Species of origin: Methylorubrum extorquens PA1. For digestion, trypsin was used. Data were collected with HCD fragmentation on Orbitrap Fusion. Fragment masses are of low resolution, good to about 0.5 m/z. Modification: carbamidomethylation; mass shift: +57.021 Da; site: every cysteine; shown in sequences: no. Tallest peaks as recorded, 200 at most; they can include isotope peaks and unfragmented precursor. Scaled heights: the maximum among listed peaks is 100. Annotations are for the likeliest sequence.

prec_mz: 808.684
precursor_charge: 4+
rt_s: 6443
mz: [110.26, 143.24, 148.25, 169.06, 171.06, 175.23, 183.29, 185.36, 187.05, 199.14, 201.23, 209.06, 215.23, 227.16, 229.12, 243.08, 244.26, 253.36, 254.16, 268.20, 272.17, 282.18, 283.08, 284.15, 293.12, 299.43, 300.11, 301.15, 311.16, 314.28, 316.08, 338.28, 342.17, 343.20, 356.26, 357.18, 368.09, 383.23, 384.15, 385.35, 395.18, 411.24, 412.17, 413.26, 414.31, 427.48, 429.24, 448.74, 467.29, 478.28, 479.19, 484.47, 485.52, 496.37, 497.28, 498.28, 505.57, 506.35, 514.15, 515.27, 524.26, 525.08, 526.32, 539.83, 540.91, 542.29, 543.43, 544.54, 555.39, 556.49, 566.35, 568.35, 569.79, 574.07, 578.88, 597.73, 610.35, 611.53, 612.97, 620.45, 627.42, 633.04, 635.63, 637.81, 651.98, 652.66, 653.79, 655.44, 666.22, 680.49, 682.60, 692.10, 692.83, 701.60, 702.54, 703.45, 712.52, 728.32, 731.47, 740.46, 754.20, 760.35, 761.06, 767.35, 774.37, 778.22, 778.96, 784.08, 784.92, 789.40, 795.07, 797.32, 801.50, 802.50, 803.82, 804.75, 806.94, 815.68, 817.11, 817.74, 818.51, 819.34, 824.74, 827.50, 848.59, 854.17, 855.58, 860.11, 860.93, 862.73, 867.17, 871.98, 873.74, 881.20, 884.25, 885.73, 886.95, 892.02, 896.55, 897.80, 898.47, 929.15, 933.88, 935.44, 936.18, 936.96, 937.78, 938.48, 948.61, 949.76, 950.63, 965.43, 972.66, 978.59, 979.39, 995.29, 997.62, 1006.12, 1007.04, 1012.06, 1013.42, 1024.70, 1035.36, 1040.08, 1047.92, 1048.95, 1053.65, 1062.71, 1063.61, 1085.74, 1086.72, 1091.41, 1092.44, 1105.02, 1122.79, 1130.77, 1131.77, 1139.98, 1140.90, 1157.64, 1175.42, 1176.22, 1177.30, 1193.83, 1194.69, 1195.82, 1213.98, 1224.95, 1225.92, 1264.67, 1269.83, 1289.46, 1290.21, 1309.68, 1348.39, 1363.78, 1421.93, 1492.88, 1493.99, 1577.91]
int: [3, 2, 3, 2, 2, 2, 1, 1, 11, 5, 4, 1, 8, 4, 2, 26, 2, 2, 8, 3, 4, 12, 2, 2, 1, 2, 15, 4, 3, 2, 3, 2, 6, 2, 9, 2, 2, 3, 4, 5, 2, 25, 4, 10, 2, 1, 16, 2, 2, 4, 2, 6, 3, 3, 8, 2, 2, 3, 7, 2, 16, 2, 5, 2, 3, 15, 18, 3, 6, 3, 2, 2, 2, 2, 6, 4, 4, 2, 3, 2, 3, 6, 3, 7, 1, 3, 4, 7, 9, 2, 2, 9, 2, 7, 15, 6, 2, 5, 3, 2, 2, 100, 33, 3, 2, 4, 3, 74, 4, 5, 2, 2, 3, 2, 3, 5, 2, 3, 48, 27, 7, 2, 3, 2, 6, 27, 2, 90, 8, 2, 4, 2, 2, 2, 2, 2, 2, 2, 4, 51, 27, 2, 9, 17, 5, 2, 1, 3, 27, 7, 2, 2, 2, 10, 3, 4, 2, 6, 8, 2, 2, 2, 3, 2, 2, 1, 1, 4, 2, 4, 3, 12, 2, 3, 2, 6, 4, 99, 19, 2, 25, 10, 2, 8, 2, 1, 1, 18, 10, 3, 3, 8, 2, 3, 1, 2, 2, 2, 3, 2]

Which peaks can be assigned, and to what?
y1 175.23; b2 187.05; b4 2+ 215.23; y4 2+ 243.08; b3-H2O 282.18; b3 300.11; b4-H2O 411.24; b4-H2O iso1 412.17; b4 429.24; y4 484.47; y4 iso1 485.52; b5-H2O 524.26; b5-H2O iso1 525.08; b5 542.29; y9 2+ 543.43; y5 555.39; y5 iso1 556.49; b6 655.44; y12 2+ 692.10; y6 702.54; y6 iso1 703.45; y20 3+ 760.35; y21 3+ 784.08; y22 3+ 817.11; y23 3+ 860.11; y24 3+ 897.80; y25 3+ 935.44; y8 or y16 2+ 948.61; y26 3+ 978.59; y19 2+ 1091.41; y20 2+ 1139.98; y21 2+ 1175.42; y22 2+ 1224.95; y11 1269.83; y23 2+ 1289.46

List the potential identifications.
EGLELIEVAPGIDIERDILAHMDFAPIVR - 99%

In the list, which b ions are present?
b2, b3, b4, b5 and b6.

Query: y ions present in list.
y1, y4, y5, y6, y9, y11, y12, y19, y20, y21, y22, y23, y24, y25 and y26.